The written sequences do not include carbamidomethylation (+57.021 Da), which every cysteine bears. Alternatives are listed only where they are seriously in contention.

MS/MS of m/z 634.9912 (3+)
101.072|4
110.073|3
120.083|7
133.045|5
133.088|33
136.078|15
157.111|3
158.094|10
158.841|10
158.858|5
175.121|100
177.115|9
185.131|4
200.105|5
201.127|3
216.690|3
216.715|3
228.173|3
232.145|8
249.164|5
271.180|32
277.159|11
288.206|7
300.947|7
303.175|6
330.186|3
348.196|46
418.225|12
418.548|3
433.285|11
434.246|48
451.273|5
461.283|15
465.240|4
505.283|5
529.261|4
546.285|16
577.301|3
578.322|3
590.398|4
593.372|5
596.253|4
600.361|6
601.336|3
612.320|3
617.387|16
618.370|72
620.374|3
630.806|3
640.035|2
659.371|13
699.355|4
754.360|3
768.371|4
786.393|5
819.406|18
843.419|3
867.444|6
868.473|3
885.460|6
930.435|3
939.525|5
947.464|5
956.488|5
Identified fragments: y1 +R 175.121; y2 +G 232.145; y3 +W 418.225; y4 +Q 546.285; y5 +L 659.371; y5^2 330.186; y6 +C 819.406; y7 +Q 947.464; b5 612.320; b6 +S 699.355; b7 +S 786.393; b8 +V 885.460; b9 +A 956.488; y1-18 157.111; y1-17 158.094; y4-17 529.261; y7-17 930.435; b7-18 768.371; b8-18 867.444; a2 201.127; immonium Q 101.072; immonium H 110.073; immonium F 120.083; immonium C(cam) 133.045
Best candidate: IDVHFSSVAQCLQWGR
Probability: 99%
Close rivals: n/a
Modifications: only the fixed ones; Calculated mass: 1901.9207 Da; Mass error: +16.3 ppm; Backbone bonds with an ion: 11 of 15; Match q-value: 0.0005; Protein: Murein transglycosylase (CKN69_07065, A0A7Z8CYL9); Protein positions: 329-344; Protein's organism: Carnobacterium divergens; Neutral mass: 1901.952 Da

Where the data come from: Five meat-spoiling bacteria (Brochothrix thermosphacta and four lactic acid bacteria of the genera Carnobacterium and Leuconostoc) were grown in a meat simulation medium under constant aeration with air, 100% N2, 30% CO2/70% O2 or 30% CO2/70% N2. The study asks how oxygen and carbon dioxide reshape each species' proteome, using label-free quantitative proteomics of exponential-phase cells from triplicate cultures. The sample: material: bacterial cells; medium: meat simulation medium; time: exponential growth phase. The digesting enzyme was trypsin. Fragment spectra were generated by HCD and measured on Q Exactive HF-X.